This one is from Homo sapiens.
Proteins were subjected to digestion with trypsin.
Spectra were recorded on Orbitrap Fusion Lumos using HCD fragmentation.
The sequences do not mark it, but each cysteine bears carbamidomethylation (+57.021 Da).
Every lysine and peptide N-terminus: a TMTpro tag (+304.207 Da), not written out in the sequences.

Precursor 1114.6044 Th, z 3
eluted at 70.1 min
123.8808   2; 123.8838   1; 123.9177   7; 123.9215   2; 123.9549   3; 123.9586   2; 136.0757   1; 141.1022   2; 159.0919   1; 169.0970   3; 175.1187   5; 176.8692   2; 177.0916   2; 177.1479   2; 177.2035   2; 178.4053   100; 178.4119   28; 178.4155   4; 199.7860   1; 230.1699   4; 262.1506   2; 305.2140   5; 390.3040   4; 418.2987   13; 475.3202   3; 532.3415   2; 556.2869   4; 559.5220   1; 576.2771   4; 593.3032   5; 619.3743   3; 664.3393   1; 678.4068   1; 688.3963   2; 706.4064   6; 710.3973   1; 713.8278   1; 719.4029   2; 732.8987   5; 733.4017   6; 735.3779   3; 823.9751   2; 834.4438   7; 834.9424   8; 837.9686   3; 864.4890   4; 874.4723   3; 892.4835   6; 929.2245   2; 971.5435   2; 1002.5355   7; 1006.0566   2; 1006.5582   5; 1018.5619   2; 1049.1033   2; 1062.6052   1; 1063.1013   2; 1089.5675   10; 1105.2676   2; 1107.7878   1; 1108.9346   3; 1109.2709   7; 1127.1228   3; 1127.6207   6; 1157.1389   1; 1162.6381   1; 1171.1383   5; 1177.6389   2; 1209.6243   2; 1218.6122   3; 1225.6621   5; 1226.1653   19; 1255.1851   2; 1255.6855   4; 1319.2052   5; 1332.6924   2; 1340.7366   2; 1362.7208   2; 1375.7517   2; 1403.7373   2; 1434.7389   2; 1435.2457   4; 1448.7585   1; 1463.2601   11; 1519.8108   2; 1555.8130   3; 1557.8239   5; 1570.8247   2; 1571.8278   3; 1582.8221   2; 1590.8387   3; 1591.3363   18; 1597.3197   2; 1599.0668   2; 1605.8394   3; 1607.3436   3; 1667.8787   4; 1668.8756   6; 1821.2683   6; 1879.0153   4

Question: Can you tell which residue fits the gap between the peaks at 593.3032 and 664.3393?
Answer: A difference of 71.0361 is observed; it matches alanine (A), residue mass 71.0371.

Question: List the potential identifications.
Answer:
- LGGSSWPGYVRPLPPAAIESPAVAAPAYSR (99%)

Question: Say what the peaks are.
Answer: y1 175.1187 | y2 262.1506 | y5 593.3032 | y6 664.3393 | y7 735.3779 | y8 834.4438 | y10 1002.5355 | y11 1089.5675 | y12 1218.6122 | y16 1570.8247 | y17 1667.8787 | y24++ 1225.6621 | b1 418.2987 | b2 475.3202 | b3 532.3415 | b4 619.3743 | b5 706.4064 | b6 892.4835 | b9 1209.6243 | b11++ 732.8987 | b13++ 837.9686 | b17++ 1006.0566 | b18++ 1062.6052 | b19++ 1127.1228 | y5-NH3 576.2771 | b5-H2O 688.3963 | b6-H2O 874.4723 | a1 390.3040 | a5 678.4068 | a6 864.4890 | parent-NH3+++ 1108.9346 | Imm-Y 136.0757 | Imm-W 159.0919 | intact tag 305.2140 | b11++ isotope 733.4017 | b17++ isotope 1006.5582 | b18++ isotope 1063.1013 | parent-NH3+++ isotope 1109.2709 | b19++ isotope 1127.6207 | y16 isotope 1571.8278 | y17 isotope 1668.8756

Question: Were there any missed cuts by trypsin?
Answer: Missed sites: 0.

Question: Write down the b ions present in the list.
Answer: b1, b2, b3, b4, b5, b6, b9, b11, b13, b17, b18 and b19.

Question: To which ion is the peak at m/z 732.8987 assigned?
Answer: The peak at m/z 732.8987 is the ion b11++, which here means the first 11 residues (LGGSSWPGYVR), charge 2+.

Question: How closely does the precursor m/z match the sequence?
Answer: The theoretical value, m/z 1114.6037, yields a relative error of +0.6 ppm.